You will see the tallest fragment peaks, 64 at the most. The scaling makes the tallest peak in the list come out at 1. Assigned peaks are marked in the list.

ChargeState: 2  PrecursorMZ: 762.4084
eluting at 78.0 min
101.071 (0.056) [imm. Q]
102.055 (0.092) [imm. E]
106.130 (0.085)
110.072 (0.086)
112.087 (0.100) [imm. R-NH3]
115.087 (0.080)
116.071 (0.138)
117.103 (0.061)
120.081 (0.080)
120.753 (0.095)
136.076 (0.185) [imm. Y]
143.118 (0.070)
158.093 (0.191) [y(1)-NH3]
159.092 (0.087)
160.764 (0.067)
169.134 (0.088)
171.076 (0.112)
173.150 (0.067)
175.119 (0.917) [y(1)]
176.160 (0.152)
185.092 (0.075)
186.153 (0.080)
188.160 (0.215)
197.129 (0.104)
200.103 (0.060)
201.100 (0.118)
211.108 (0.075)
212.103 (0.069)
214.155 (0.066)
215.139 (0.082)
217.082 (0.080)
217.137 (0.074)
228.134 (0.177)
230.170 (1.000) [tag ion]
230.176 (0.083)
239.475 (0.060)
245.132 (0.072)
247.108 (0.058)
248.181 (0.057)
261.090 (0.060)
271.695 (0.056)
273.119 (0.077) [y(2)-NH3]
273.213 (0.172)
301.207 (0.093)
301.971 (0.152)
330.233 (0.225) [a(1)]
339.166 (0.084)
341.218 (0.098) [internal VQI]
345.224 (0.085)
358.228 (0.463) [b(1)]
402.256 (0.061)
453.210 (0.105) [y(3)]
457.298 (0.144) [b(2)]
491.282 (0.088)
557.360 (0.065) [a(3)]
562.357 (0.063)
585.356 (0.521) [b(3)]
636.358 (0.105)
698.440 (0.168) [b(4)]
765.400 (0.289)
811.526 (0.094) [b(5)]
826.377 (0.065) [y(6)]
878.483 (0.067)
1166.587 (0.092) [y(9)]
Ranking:
1. [TMT6plex]-QVQILMEYDR, probability 0.99
Precursor mass error: +0.4 ppm
Intensity explained: 52%
Bonds covered: 7 of 9
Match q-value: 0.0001
Precursor neutral mass: 1522.802 Da

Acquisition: Derived from Drosophila melanogaster. Experimental condition: material: whole embryos; time: 3-5 h after egg laying (post-MZT); extract: iPOND streptavidin pull-down of EdU-labelled nascent chromatin; multiplexed conditions: EdU pulse and thymidine chase replicates. Peptides were produced with trypsin as the protease. Fragmented using HCD.